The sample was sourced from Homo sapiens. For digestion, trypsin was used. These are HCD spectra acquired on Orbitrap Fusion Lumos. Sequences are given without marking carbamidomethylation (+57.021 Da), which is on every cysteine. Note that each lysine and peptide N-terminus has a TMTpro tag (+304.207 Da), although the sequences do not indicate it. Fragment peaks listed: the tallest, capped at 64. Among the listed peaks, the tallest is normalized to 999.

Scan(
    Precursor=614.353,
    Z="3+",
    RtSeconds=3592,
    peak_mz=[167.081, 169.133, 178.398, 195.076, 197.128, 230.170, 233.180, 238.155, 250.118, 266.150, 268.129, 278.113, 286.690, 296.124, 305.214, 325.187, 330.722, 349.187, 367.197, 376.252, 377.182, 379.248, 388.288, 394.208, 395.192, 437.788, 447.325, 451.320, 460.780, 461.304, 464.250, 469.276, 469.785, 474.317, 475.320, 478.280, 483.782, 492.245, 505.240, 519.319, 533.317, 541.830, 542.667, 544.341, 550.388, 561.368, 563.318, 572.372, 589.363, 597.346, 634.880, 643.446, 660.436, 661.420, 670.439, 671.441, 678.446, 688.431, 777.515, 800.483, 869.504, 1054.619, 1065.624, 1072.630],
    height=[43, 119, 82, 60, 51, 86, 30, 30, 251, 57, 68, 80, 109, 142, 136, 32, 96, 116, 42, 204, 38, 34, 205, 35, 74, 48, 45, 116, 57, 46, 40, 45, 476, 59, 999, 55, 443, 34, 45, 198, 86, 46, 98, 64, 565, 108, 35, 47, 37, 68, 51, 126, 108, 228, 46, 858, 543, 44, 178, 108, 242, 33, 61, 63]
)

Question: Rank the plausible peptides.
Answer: AVPVES[Phospho]PVQKV (confident, 99%)

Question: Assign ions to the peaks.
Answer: 169.133: int. VP-CO, 197.128: int. VP, 305.214: intact tag, 325.187: int. PVQ, 376.252: b1, 437.788: y5 2+, 447.325: a2, 475.320: b2, 550.388: y2, 561.368: int. QK, 572.372: b3, 634.880: y9-H3PO4 2+, 643.446: a4, 660.436: y3-H2O, 661.420: y3-NH3, 671.441: b4, 678.446: y3, 777.515: y4, 800.483: b5, 869.504: b6-H3PO4, 1065.624: b8-H3PO4, 1072.630: y7-H3PO4

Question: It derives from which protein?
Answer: Adenosine 3'-phospho 5'-phosphosulfate transporter 1 (SLC35B2, Q8TB61), residues 422 to 432.

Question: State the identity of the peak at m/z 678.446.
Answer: The peak at m/z 678.446 is assigned to y3, which represents the last 3 residues (QKV), charge 1+.

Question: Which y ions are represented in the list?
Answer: y2, y3, y4 and y5.

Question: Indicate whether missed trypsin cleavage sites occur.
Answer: The missed-cleavage count is 1, with no cut after K10.